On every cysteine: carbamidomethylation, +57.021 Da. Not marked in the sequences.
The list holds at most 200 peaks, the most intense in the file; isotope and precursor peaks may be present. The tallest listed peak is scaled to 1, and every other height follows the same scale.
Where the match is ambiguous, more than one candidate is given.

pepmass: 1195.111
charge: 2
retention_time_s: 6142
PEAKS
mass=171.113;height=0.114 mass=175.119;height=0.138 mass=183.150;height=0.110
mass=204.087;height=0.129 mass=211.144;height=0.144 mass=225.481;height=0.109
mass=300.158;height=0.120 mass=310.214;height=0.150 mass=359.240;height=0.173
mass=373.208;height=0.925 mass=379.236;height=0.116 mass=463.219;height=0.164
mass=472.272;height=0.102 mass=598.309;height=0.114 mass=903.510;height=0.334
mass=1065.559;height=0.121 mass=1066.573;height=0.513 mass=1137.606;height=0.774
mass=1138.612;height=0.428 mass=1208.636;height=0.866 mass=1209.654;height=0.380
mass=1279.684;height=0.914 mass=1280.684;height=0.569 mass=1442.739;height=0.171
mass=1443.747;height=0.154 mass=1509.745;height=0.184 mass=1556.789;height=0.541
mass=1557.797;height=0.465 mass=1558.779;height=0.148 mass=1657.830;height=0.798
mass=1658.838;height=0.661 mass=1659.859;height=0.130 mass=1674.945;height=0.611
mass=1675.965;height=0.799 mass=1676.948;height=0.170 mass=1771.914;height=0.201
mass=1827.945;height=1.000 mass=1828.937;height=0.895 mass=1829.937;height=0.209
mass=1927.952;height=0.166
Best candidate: YGLEVGLTNYAAAYCTGLLLAR - confident, 99%
Chemical formula: C108H169N27O32S | Calculated mass: 2388.2148 Da | Intensity explained: 68% | Bond coverage: 12 of 21 | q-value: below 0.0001 | Protein's organism: Solanum lycopersicum | Order not shown by the fragments: Y1-E4, G6-L7, C15-L19, L20-A21
Assigned peaks:
1827.945 → y17+
1279.684 → y12+
1828.937 → y17+ M+1
1208.636 → y11+
1657.830 → y15+
1137.606 → y10+
1658.838 → y15+ M+1
1280.684 → y12+ M+1
1556.789 → y14+
1066.573 → y9+
1557.797 → y14+ M+1
1138.612 → y10+ M+1
903.510 → y8+
1829.937 → y17+ M+2
359.240 → y3+
1442.739 → y13+
463.219 → b4+
1443.747 → y13+ M+1
175.119 → y1+
300.158 → int(GLE)
171.113 → int(GL)

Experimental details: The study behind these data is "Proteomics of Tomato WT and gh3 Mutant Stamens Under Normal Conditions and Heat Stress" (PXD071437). Sample species: Solanum lycopersicum. Experimental condition: strain: Micro-Tom; material: stamens from 10 mm floral buds. Enzyme: trypsin. Data were collected on Q Exactive.